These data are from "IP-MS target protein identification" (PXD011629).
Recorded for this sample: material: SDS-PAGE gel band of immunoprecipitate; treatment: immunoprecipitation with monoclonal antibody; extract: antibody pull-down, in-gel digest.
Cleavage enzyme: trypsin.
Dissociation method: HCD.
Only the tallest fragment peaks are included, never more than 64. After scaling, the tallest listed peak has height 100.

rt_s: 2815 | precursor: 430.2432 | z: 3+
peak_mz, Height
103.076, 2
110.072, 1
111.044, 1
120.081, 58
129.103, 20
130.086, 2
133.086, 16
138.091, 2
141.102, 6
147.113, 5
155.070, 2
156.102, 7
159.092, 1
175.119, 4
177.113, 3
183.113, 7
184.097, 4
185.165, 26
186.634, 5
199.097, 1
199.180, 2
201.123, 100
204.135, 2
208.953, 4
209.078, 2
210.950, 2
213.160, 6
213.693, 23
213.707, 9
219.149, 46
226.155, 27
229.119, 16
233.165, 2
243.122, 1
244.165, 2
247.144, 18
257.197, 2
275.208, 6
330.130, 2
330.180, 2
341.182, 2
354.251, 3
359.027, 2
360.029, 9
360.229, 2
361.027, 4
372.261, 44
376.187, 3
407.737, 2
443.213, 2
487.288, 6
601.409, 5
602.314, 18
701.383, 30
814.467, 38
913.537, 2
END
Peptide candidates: {"DLFVIVDDPKK": "99%"}
Modified residues: none; Calculated mass: 1287.7075 Da; Mass error: +0.2 ppm; Backbone bonds with an ion: 9 of 10; Protein: Sorting nexin-30 (SNX30, Q5VWJ9); Measured neutral mass: 1287.708 Da; Order not fixed by the main ion series: D1-L2
Fragment ions: 120.081 -> immonium F, 129.103 -> y1-H2O, 130.086 -> y1-NH3, 147.113 -> y1, 185.165 -> int. VI-CO, 186.634 -> y3++, 201.123 -> a2, 213.160 -> int. VI, 219.149 -> int. FV-CO, 226.155 -> int. PK, 229.119 -> b2, 247.144 -> int. FV, 257.197 -> y2-H2O, 275.208 -> y2, 330.130 -> int. VDD, 341.182 -> int. DPK, 354.251 -> y3-H2O, 360.229 -> int. LFV, 372.261 -> y3, 376.187 -> b3, 407.737 -> y7++, 443.213 -> int. IVDD, 487.288 -> y4, 602.314 -> y5, 701.383 -> y6, 814.467 -> y7, 913.537 -> y8